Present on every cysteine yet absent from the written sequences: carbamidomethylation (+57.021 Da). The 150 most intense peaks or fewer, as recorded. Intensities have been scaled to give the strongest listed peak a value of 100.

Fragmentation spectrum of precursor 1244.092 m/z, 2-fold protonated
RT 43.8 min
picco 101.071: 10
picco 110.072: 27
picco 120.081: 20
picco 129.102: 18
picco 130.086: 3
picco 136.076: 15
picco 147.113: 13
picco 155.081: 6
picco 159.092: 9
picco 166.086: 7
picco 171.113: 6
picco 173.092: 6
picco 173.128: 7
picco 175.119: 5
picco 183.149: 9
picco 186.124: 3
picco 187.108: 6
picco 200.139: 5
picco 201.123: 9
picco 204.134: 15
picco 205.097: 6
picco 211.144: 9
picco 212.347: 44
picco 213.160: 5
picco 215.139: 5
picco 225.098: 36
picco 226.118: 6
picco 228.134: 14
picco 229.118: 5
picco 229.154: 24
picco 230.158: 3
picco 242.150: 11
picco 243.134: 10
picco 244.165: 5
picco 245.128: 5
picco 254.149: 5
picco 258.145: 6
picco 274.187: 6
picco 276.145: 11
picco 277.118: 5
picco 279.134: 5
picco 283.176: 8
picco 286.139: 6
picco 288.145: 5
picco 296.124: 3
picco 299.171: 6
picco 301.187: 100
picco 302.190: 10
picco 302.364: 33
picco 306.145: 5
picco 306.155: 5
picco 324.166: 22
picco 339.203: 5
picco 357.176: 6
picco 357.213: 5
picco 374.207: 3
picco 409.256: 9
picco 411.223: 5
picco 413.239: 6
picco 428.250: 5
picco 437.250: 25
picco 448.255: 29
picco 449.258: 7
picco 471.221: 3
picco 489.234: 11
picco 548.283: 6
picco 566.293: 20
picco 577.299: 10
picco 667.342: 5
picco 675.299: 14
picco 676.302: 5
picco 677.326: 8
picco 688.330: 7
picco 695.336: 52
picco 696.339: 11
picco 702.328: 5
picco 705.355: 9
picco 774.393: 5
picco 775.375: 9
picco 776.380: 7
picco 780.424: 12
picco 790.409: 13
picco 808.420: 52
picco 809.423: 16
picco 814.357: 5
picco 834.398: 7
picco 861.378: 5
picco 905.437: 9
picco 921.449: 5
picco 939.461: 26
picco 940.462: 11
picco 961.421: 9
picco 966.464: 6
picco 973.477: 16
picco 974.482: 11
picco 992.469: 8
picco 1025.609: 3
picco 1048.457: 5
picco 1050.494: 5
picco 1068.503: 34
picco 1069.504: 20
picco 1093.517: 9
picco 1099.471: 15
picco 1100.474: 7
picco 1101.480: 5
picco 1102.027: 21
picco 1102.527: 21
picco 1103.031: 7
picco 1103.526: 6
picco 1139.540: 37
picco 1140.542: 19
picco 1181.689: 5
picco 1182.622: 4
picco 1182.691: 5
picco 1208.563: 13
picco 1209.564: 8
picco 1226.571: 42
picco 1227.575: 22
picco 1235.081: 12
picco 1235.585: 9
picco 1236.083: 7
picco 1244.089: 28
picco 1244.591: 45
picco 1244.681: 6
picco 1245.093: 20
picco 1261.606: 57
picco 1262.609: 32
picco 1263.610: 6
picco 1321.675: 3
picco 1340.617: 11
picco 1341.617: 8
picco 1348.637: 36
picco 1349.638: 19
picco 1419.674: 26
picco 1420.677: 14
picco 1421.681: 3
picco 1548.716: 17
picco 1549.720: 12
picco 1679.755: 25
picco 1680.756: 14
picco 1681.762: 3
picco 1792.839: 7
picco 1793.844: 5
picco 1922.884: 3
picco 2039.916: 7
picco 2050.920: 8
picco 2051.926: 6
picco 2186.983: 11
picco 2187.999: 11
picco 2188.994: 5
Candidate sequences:
1) HSVIEEIMEASPATSAEQEFPGK, 99%
Mods: none; Formula: C107H167N27O39S; Explained intensity: 71%; Backbone bonds with an ion: 20 of 22; Protein match: Glycerol-3-phosphate acyltransferase (plsY, Q5ZT09); Taxon: Legionella pneumophila; Observed mass: 2486.169 Da
Peaks accounted for:
101.07 Imm-Q
110.07 Imm-H
120.08 Imm-F
129.10 y1-H2O
130.09 y1-NH3
147.11 y1
155.08 internal PG
173.09 internal AT
186.12 y2-H2O
187.11 y2-NH3
204.13 y2
213.16 internal VI
215.14 internal IE-CO
225.10 b2
243.13 internal IE
245.13 internal FP
277.12 internal EF
283.18 y3-H2O
301.19 y3
302.19 y3 M+1
306.16 b3-H2O
324.17 b3
357.18 internal SPAT
409.26 a4
437.25 b4
448.26 y4
449.26 y4 M+1
548.28 b5-H2O
566.29 b5
577.30 y5
667.34 a6
677.33 b6-H2O
688.33 y6-NH3
695.34 b6
696.34 b6 M+1
705.36 y6
780.42 a7
790.41 b7-H2O
808.42 b7
809.42 b7 M+1
834.40 y7
905.44 y8
921.45 b8-H2O
939.46 b8
940.46 b8 M+1
992.47 y9
1050.49 b9-H2O
1068.50 b9
1069.50 b9 M+1
1093.52 y10
1139.54 b10
1140.54 b10 M+1
1208.56 b11-H2O
1209.56 b11-H2O M+1
1226.57 b11
1227.58 b11 M+1
1235.08 parent-H2O^2
1235.59 parent-H2O^2 M+1
1236.08 parent-H2O^2 M+2
1244.09 parent^2
1244.59 parent^2 M+1
1245.09 parent^2 M+2
1261.61 y12
1262.61 y12 M+1
1263.61 y12 M+2
1348.64 y13
1349.64 y13 M+1
1419.67 y14
1420.68 y14 M+1
1421.68 y14 M+2
1548.72 y15
1549.72 y15 M+1
1679.76 y16
1680.76 y16 M+1
1681.76 y16 M+2
1792.84 y17
1793.84 y17 M+1
2039.92 b19
2050.92 y19
2051.93 y19 M+1
2186.98 b20
2188.00 b20 M+1
2188.99 b20 M+2

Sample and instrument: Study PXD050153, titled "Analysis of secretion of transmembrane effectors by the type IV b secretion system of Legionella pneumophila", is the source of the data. The sample originates from Legionella pneumophila. The proteins were cleaved with trypsin. Instrument: Q Exactive (fragmentation by HCD).